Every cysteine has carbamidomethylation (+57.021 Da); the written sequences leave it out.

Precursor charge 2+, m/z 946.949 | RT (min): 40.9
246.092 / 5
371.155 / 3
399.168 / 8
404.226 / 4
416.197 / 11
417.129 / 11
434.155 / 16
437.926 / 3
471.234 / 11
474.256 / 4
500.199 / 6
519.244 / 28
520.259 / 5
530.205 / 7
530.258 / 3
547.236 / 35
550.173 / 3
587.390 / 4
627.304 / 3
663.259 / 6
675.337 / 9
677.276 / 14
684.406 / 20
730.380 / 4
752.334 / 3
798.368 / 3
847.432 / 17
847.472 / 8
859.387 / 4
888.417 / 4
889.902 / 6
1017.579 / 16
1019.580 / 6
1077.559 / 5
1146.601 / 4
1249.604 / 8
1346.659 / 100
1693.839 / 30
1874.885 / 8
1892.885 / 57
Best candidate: MNMGLPGDTEYPLEVAR
Certainty: 90%
Modifications: none
Molecular formula: C81H129N21O27S2
Calculated monoisotopic mass: 1891.8808 Da
Cleavages seen: 7 of 16
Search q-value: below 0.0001
From protein: Heme transporter BhuA (bhuA, Q576D7)
Location: 261-277
Taxon: Brucella abortus
Precursor neutral mass: 1891.883 Da
Order not fixed by the main ion series: M1-N2, M3-G4, G7-D8, T9-E10, P12-R17
Interpreted peaks:
246.092 / 5 (b2)
371.155 / 3 (internal-PGDT)
399.168 / 8 (unassigned)
404.226 / 4 (unassigned)
416.197 / 11 (internal-NMGL)
417.129 / 11 (b4-NH3)
434.155 / 16 (b4)
437.926 / 3 (unassigned)
471.234 / 11 (unassigned)
474.256 / 4 (unassigned)
500.199 / 6 (internal-PGDTE)
519.244 / 28 (a5)
520.259 / 5 (unassigned)
530.205 / 7 (b5-NH3)
530.258 / 3 (unassigned)
547.236 / 35 (b5)
550.173 / 3 (unassigned)
587.390 / 4 (unassigned)
627.304 / 3 (unassigned)
663.259 / 6 (internal-PGDTEY)
675.337 / 9 (unassigned)
677.276 / 14 (unassigned)
684.406 / 20 (y6)
730.380 / 4 (y13^2)
752.334 / 3 (unassigned)
798.368 / 3 (unassigned)
847.432 / 17 (unassigned)
847.472 / 8 (y7)
859.387 / 4 (unassigned)
888.417 / 4 (unassigned)
889.902 / 6 (unassigned)
1017.579 / 16 (unassigned)
1019.580 / 6 (unassigned)
1077.559 / 5 (y9)
1146.601 / 4 (unassigned)
1249.604 / 8 (y11)
1346.659 / 100 (y12)
1693.839 / 30 (unassigned)
1874.885 / 8 (unassigned)
1892.885 / 57 (precursor)

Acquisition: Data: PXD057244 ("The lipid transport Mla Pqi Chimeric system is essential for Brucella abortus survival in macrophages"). The sample analysed here came from Brucella abortus. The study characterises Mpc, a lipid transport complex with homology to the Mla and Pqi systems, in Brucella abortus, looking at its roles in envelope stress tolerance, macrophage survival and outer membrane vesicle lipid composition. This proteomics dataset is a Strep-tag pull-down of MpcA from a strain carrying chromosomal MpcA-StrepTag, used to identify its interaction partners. The sample: material: cell lysate; extract: Strep-tag affinity pull-down of MpcA (MagStrep XT beads). Proteins were digested with trypsin. Analysis was carried out on timsTOF Pro.